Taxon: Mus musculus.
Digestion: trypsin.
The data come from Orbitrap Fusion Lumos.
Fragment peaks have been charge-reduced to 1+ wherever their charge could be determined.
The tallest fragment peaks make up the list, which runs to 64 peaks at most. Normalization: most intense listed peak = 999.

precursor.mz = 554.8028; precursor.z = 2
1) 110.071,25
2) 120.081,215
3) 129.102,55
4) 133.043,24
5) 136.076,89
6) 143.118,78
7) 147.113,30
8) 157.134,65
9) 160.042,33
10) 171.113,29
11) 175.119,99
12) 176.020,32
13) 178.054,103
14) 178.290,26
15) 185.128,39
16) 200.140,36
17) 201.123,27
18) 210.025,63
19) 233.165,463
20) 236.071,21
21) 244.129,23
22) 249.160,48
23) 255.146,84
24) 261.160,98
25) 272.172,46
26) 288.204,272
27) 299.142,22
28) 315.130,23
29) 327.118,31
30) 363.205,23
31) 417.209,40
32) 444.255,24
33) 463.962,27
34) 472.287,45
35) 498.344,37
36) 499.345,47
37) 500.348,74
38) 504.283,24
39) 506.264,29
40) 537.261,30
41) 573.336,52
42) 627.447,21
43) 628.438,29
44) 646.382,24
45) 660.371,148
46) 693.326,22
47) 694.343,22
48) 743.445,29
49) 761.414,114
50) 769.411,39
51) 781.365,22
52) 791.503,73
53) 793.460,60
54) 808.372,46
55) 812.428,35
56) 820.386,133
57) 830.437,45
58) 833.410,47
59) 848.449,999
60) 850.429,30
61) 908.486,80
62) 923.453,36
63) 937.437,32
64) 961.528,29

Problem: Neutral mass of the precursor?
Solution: By the relation M = (m/z − 1.00728) × 2, M is 1107.591 Da.

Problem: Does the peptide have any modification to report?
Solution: Modifications to report: none.

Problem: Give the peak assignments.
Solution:
ion	m/z
imm. F	120.08
y1	175.12
internal IS	201.12
a2	233.17
y2-NH3	255.15
b2	261.16
y2	272.17
y4	472.29
y5	573.34
y6	660.37
y7	761.41
y8-H2O	830.44
y8	848.45
y9	961.53

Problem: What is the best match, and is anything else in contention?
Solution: {"FISTSTSLPR": 0.99}

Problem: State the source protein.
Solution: U3 small nucleolar RNA-associated protein 18 homolog (Utp18, Q5SSI6), residues 220 to 229.

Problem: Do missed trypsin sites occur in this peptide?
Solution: No.

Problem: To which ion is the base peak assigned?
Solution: Peak m/z 848.449 -> y8: the last 8 residues (STSTSLPR), charge 1+.